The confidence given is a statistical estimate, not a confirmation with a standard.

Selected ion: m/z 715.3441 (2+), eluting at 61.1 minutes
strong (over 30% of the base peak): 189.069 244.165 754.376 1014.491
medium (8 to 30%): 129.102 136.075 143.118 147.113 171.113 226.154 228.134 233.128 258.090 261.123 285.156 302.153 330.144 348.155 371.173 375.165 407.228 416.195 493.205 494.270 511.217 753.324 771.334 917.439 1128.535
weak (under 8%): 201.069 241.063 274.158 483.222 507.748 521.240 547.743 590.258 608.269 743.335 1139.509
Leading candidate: MGINPYPYSYPK
How sure: 99%
PTMs: none
Molecular formula: C68H96N14O18S
Mass error: -0.8 ppm
Matched intensity: 85%
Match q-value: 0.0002
Protein: Lysine--tRNA ligase (lysS, H9UDF1)
Protein positions: 19-30
Order not fixed by the main ion series: M1-G2, P7-S9
Peak identities:
754.376: y6
1014.491: y8
189.069: b2
244.165: y2
302.153: b3
233.128: internal PY-CO
136.075: imm(Y)
1128.535: y9
261.123: internal PY
917.439: y7
129.102: y1-H2O
285.156: internal GIN
228.134: internal IN
416.195: b4
143.118: internal GI-CO
330.144: internal PYS-H2O
348.155: internal PYS
407.228: y3
511.217: internal YPYS
171.113: internal GI
771.334: internal PYPYSY
147.113: y1
375.165: internal NPY
226.154: y2-H2O
274.158: a3
608.269: internal PYPYS
521.240: internal PYPY
507.748: y8^2+

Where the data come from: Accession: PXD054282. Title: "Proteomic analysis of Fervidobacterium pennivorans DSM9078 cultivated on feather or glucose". Organism(s): Fervidobacterium pennivorans DSM 9078. Sample conditions: strain: DSM 9078; genome: CP003260. Digestion was done with trypsin. Instrument used: Orbitrap Exploris 480.